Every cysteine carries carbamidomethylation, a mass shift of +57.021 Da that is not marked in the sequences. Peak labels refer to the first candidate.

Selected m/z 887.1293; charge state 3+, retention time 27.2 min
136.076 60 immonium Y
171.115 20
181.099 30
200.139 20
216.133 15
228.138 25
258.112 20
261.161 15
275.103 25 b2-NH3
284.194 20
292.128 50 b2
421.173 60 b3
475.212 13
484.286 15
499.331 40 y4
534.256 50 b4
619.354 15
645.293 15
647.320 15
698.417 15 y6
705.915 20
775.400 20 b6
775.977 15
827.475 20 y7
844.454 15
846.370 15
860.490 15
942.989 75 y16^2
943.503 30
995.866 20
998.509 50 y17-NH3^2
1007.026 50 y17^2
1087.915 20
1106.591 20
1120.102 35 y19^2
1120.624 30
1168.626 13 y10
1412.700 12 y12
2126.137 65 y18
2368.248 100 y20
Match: YQELLQLPYVDENQVEAQPVKR
How sure: 0.90
Molecular formula: C119H187N31O38
Error: +0.3 ppm
Intensity explained: 63%
Cleavages seen: 10 of 21
Precursor neutral mass: 2658.366 Da

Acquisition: Protease: trypsin. These spectra were measured on TripleTOF 6600+.